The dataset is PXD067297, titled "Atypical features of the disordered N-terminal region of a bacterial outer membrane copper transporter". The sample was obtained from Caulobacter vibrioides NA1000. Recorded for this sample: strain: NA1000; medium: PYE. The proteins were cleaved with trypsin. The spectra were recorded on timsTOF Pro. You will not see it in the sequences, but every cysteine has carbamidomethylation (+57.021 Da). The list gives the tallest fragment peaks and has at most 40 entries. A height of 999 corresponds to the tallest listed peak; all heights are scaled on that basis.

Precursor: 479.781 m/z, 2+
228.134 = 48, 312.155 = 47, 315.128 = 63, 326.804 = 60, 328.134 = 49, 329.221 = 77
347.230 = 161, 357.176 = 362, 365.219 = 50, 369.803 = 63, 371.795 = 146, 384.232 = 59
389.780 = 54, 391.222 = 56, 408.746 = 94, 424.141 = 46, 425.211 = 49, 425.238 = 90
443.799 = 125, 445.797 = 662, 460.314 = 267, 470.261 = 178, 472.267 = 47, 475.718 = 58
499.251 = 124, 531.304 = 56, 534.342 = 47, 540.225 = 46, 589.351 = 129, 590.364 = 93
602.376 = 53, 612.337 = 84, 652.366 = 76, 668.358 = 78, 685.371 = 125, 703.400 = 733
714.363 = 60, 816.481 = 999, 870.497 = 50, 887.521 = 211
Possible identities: {"AALNELLSK": 0.99}
Mods: none; Formula: C42H75N11O14; Calculated monoisotopic mass: 957.5495 Da; Share of listed intensity explained: 60%; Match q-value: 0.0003; Taxon: Caulobacter vibrioides; Observed mass: 957.547 Da; Stretches of unproven order: L7-K9
Interpreted peaks:
int(LN)	228.13
y3-H2O	329.22
y3	347.23
int(LNE)	357.18
y7++	408.75
y4	460.31
int(LNEL)	470.26
b5	499.25
y5	589.35
b6	612.34
y6	703.40
y7	816.48
y8-NH3	870.50
y8	887.52